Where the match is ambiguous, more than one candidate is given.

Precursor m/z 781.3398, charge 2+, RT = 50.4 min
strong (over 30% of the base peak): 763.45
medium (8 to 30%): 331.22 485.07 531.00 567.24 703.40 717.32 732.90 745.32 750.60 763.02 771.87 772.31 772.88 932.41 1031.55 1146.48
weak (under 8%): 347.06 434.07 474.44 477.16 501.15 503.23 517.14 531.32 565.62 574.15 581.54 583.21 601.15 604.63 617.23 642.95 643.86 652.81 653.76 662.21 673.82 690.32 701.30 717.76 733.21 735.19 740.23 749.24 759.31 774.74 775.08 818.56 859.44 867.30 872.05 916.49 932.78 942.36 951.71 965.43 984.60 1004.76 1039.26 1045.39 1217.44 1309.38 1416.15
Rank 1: PSC(cam)ADVNDADADALK
Conf.: 99%
Next best: none in contention
Elemental formula: C62H100N18O27S
Mass error: -4.8 ppm
Explained intensity: 27%
Organism: Prymnesium parvum
Ion assignments: 331.22 (y3); 517.14 (y5); 703.40 (y7); 818.56 (y8); 932.41 (y9); 1031.55 (y10); 1146.48 (y11); 1217.44 (y12); 732.90 (y14 2+); 531.00 (b5); 859.44 (b8); 1045.39 (b10); 503.23 (a5); 772.31 (precursor-H2O 2+)

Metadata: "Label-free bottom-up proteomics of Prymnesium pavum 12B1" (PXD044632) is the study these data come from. Sample: Prymnesium parvum. The sample: strain: 12B1; material: lyophilized cell pellet; extract: tryptic peptides (urea/SDS lysate). The proteins underwent trypsin digestion. Run on Orbitrap Fusion, fragmented with CID. Fragments were measured at unit resolution, so match them within 0.5 m/z.